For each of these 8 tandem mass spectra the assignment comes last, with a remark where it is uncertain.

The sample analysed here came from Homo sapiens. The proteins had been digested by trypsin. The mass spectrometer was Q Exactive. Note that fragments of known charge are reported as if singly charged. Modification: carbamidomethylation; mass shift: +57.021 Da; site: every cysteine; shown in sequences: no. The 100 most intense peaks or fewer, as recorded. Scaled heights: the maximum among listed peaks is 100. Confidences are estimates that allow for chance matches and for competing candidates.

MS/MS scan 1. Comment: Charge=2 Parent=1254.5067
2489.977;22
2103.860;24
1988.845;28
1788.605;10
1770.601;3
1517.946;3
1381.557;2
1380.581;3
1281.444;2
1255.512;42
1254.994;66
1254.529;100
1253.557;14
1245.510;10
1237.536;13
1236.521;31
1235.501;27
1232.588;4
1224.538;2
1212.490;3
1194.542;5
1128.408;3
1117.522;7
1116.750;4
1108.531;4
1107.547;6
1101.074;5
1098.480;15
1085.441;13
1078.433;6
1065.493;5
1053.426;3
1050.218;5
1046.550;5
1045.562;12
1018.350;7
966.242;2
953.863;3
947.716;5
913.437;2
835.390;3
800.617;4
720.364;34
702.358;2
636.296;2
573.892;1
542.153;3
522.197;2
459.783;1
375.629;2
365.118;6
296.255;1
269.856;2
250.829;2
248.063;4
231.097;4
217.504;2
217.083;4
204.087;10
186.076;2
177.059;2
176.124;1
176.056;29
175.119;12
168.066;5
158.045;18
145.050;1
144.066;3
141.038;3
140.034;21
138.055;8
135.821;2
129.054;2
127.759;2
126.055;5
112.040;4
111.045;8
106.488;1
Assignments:
175.119,y1
176.124,y1 13C
702.358,y7-H2O
720.364,y7
835.390,y8
1128.408,b10
1236.521,y12
1245.510,p-H2O++
1380.581,y14
1988.845,y19
2103.860,y20
Peptide call: GTMDDISQEEGSSQGEDSVSGSQR, carrying a sodium ion in place of a proton (+21.982 Da) at an undetermined site
Probability: 0.40
Observed mass: 2506.999 Da

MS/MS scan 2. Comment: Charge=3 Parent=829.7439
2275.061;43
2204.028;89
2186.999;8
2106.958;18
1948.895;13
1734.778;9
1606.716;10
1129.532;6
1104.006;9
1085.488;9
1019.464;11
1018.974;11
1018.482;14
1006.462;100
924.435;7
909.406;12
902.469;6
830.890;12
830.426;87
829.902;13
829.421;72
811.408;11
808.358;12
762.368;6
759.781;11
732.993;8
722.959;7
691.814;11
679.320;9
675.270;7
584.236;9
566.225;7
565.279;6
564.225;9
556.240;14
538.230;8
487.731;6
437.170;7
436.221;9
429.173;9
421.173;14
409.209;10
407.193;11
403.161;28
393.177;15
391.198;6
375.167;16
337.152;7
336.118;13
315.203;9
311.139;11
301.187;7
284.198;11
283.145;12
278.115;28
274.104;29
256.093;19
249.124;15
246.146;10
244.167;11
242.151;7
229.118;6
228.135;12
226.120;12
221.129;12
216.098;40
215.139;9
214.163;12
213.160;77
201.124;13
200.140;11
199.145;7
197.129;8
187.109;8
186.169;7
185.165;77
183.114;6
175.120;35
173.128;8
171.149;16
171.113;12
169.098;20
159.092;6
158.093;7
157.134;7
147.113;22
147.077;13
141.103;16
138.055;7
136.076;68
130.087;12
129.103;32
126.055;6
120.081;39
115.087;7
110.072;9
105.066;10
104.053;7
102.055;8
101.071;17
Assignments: -
Peptide call: not identified
Observed mass: 2486.210 Da

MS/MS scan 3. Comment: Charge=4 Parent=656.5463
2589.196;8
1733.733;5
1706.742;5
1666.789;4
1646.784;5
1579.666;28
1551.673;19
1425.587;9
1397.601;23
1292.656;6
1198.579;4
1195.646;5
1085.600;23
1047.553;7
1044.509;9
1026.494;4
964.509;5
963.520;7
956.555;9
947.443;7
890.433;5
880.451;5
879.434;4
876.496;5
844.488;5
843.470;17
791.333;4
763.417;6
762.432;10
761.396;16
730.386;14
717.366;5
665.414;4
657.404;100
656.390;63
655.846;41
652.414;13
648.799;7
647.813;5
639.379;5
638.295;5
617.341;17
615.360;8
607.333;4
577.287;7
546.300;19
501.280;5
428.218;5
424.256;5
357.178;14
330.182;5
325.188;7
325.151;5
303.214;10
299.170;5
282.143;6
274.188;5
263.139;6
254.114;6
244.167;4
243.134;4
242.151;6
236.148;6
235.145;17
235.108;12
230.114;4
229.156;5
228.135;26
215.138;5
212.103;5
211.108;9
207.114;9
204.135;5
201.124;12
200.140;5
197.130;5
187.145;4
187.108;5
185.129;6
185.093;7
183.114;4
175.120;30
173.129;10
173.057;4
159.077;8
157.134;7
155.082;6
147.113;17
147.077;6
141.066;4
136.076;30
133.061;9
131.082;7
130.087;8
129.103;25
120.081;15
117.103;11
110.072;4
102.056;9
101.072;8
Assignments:
102.056,imm(E)
175.120,y1
212.103,b3-H2O
230.114,b3
303.214,y2
546.300,y5
617.341,y6
761.396,y8
890.433,y9
947.443,y10
1026.494,y11-H2O
1044.509,y11
1198.579,y13
1397.601,a18
1425.587,b18
1551.673,a20
1579.666,b20
1733.733,b22
Peptide call: AASAAAASAAAASAASGS[Phospho]PGPGEGSAGGEKR
Probability: 0.30
Alternatives: AASAAAAS[Phospho]AAAASAASGSPGPGEGSAGGEKR (prob. 0.20); AASAAAASAAAAS[Phospho]AASGSPGPGEGSAGGEKR (prob. 0.15); AASAAAASAAAASAAS[Phospho]GSPGPGEGSAGGEKR (prob. 0.15)
Observed mass: 2622.156 Da

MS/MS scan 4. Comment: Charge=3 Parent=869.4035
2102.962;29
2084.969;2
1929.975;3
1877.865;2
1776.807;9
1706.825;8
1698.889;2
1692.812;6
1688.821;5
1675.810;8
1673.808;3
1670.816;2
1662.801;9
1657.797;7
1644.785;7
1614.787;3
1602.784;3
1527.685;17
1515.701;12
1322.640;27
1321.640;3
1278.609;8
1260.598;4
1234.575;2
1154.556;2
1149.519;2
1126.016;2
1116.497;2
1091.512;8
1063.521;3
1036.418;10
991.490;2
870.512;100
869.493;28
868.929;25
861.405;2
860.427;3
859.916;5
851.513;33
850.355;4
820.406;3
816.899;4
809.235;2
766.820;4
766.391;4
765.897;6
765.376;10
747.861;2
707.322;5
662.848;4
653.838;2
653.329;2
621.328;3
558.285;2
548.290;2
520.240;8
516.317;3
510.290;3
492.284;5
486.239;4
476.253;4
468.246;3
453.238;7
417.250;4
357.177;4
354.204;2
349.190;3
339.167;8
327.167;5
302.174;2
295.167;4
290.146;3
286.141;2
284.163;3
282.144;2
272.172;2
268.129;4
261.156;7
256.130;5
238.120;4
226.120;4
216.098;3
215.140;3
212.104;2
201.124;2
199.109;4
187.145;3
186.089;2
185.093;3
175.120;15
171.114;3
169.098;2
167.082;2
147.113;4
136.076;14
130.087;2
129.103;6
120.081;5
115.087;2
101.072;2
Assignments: -
Peptide call: no reliable match
Observed mass: 2605.189 Da

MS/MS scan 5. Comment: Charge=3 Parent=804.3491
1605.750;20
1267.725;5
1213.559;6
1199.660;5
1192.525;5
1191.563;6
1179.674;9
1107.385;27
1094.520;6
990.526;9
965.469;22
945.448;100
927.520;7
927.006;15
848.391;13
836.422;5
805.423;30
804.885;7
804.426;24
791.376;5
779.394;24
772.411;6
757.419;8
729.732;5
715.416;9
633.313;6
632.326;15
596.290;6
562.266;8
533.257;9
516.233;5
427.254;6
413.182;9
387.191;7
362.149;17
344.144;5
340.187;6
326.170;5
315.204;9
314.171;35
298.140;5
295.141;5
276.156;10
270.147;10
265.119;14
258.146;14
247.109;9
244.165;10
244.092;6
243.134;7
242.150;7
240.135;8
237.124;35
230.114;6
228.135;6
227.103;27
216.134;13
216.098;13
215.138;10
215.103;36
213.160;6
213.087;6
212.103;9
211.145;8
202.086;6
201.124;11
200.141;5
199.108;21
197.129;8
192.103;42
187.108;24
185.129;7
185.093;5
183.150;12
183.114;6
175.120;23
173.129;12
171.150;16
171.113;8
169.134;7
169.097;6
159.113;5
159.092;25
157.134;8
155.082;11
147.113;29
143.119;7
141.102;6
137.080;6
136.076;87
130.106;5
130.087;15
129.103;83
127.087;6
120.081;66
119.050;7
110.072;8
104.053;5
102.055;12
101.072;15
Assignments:
101.072,imm(Q)
102.055,imm(E)
120.081,imm(F)
129.103,y1-H2O
130.087,y1-NH3
130.106,y1-H2O 13C
136.076,imm(Y)
137.080,imm(Y) 13C
147.113,y1
159.092,imm(W)
237.124,a2
247.109,b2-H2O
258.146,y2-H2O
265.119,b2
276.156,y2
340.187,ELP internal
387.191,y3-H2O
413.182,PEW internal
516.233,y4-NH3
533.257,y4
562.266,EWFV internal
596.290,y9++
632.326,y5
779.394,y6
965.469,y7
1094.520,y8
1107.385,b9
1191.563,y9
Peptide call: YTFNEDEGELPEWFVQEEK with a sodium ion in place of a proton (+21.982 Da) (unlocalised)
Probability: 0.90
Observed mass: 2410.025 Da

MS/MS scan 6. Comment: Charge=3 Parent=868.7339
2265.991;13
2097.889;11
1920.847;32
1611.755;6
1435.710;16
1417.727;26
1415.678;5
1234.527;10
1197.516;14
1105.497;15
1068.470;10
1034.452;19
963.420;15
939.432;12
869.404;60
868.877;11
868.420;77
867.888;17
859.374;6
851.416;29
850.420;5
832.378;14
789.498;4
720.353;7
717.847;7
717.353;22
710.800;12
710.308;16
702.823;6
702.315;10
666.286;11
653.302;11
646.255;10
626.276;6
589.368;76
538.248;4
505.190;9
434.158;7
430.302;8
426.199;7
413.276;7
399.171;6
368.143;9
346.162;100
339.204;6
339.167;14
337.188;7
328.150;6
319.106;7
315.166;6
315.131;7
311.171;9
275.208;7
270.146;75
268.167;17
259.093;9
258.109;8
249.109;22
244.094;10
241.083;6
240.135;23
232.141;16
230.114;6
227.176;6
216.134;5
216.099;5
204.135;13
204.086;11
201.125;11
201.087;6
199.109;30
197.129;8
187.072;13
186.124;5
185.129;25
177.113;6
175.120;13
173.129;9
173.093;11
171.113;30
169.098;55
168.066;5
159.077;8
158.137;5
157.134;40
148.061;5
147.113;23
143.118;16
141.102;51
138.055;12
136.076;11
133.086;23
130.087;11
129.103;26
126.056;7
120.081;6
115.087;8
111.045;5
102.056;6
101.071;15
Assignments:
101.071,imm(Q)
102.056,imm(E)
143.118,a2
148.061,y1
171.113,b2
249.109,y2
268.167,b3
328.150,y3-H2O
339.204,b4
346.162,y3
2097.889,y20
2265.991,y22
Peptide call: VAPAPAAADAEVEQTDAESKDAVPTE with a sodium ion in place of a proton (+21.982 Da) (unlocalised)
Probability: 0.40
Observed mass: 2603.180 Da

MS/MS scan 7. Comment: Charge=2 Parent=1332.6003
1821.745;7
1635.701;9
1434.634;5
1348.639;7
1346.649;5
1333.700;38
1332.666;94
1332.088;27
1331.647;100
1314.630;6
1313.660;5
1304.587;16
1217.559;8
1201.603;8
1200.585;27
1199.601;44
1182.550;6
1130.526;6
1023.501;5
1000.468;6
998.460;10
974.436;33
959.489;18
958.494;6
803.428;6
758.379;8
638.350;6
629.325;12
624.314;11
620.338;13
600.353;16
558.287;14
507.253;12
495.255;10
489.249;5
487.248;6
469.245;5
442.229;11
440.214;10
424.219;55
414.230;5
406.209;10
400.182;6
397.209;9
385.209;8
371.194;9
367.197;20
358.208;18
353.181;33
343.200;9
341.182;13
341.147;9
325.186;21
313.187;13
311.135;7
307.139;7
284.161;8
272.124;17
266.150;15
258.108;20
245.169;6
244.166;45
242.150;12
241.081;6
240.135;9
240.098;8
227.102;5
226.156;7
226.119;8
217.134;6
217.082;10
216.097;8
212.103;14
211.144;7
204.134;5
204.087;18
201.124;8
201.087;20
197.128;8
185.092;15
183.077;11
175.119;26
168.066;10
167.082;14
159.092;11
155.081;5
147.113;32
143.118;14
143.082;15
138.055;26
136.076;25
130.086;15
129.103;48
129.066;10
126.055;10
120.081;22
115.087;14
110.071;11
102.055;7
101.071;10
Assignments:
102.055,a1
129.103,y1-H2O
130.086,y1-NH3
147.113,y1
183.077,b2-H2O
201.087,b2
226.156,y2-H2O
240.098,b3-H2O
242.150,AGI internal
244.166,y2
245.169,y2 13C
258.108,b3
272.124,AAE internal
313.187,AGIA internal
341.147,ENP internal
341.182,y3-NH3
343.200,a4
353.181,b4-H2O
358.208,y3
371.194,b4
385.209,IAAE internal
424.219,b5-H2O
442.229,b5
469.245,y4-H2O
487.248,y4
495.255,b6-H2O
558.287,y5
629.325,y6
758.379,y7
974.436,y9
1130.526,y11
1217.559,y12
1304.587,y13
1635.701,y16
1821.745,y18
Peptide call: EAGIAAESLGEMAESSGVSEEAAENPK picked at isotope +1
Probability: 0.99
Observed mass: 2663.186 Da (M+1 peak)
Order not shown by the fragments: E1-A2, A6-L9, G10-E11, M12-E14, G17-V18, S19-E20

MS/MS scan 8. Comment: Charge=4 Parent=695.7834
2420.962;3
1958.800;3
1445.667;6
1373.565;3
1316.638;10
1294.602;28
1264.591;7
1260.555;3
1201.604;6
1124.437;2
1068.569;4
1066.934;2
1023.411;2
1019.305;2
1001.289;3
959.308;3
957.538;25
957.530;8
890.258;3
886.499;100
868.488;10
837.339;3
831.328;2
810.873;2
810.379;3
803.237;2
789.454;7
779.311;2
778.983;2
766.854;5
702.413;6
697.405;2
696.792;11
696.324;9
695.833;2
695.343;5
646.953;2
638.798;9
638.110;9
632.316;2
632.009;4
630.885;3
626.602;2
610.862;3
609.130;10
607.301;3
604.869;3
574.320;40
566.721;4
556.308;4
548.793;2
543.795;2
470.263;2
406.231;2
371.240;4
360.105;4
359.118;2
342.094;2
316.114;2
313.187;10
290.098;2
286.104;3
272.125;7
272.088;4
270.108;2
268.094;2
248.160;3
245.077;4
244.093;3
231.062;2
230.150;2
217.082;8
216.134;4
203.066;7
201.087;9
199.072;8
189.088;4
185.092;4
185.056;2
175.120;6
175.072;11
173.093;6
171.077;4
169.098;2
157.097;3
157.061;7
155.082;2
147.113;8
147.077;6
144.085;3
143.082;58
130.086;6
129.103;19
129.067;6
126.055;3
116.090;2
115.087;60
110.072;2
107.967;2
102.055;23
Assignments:
102.055,imm(E)
115.087,a2
116.090,a2 13C
129.067,AG internal
129.103,y1-H2O
130.086,y1-NH3
143.082,b2
144.085,b2 13C
147.077,SS-CO internal
147.113,y1
157.061,SS-H2O internal
157.097,PS-CO internal
169.098,AP internal
173.093,AE-CO internal
175.072,SS internal
185.056,SD-H2O internal
185.092,PS internal
189.088,ES-CO internal
199.072,ES-H2O internal
201.087,AE internal
203.066,SD internal
216.134,SK internal
217.082,ES internal
230.150,y2-H2O
231.062,DD internal
245.077,ED internal
248.160,y2
272.088,SSD-H2O internal
272.125,b3
290.098,SSD internal
313.187,PSK internal
316.114,DEA internal
342.094,EDD-H2O internal
360.105,EDD internal
406.231,y4
470.263,y10-H2O++
543.795,y11++
556.308,y6-H2O
574.320,y6
702.413,y7
766.854,y15++
778.983,y23+++
779.311,y23+++ 13C
789.454,y8
810.379,y16++
868.488,y9-H2O
886.499,y9
957.538,y10
959.308,b10
1023.411,y20++
1066.934,y21++
1068.569,y11-H2O
1124.437,y22++
1201.604,y12
1316.638,y13
1445.667,y14
1958.800,y19
Peptide call: AAESSSDSSDSDSSEDDEAPSKPAGTTK with a sodium ion in place of a proton (+21.982 Da); the site is not settled
Probability: 0.90
Observed mass: 2779.104 Da